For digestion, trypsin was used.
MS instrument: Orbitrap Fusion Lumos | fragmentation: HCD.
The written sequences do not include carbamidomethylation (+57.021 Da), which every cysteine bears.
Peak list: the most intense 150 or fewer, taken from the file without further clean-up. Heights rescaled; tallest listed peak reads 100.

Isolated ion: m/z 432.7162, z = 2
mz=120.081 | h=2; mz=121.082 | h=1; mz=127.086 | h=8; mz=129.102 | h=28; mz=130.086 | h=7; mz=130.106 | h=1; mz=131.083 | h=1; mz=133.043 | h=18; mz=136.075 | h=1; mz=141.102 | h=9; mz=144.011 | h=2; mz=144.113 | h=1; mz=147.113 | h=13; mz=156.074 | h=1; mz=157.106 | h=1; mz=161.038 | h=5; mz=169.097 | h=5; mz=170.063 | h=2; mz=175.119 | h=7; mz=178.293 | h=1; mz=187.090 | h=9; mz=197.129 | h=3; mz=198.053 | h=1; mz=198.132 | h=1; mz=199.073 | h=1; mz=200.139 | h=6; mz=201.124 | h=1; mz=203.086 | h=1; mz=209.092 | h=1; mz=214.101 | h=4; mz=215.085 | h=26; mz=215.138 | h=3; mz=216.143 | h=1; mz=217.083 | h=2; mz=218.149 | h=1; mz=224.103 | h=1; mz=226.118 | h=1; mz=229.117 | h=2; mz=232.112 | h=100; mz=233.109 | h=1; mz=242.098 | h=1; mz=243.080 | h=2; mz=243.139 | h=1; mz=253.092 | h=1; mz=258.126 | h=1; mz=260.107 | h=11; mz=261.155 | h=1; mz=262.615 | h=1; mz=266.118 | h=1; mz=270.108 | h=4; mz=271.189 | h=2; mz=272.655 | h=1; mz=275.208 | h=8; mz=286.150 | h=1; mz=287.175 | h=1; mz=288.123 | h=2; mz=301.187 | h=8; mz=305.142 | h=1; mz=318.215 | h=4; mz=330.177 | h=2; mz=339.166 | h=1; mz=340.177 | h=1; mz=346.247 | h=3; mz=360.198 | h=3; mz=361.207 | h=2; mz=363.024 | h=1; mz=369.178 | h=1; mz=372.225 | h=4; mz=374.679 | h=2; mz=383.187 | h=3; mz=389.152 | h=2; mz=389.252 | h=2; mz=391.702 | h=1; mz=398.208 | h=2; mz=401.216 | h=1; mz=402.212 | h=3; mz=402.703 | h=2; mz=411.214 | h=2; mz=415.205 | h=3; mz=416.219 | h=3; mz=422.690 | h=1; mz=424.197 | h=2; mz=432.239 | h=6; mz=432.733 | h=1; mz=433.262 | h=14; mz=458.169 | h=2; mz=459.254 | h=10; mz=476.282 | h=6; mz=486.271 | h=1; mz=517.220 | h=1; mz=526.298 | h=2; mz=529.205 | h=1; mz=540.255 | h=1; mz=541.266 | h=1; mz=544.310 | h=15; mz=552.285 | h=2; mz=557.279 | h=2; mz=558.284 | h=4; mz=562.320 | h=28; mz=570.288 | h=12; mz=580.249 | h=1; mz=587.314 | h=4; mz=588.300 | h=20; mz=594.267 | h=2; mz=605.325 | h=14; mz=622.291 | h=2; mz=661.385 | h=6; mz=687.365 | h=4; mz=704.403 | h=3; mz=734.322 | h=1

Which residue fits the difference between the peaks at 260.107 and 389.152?
A difference of 129.045 is observed; it matches glutamate (E), residue mass 129.043.

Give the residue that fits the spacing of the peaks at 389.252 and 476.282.
Observed 87.030, residue mass 87.032, matched to serine (S).

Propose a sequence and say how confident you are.
VCESTLR (prob. 0.95)

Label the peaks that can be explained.
133.04 [imm C(cam)]; 175.12 [y1]; 232.11 [a2]; 242.10 [b2-H2O]; 260.11 [b2]; 372.23 [y3-NH3]; 383.19 [y6++]; 389.15 [b3]; 389.25 [y3]; 424.20 [prec-NH3++]; 458.17 [b4-H2O]; 459.25 [y4-NH3]; 476.28 [y4]; 587.31 [y5-H2O]; 588.30 [y5-NH3]; 605.33 [y5]

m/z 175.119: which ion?
The m/z 175.119 peak is y1, meaning the last residue (R), charge 1+.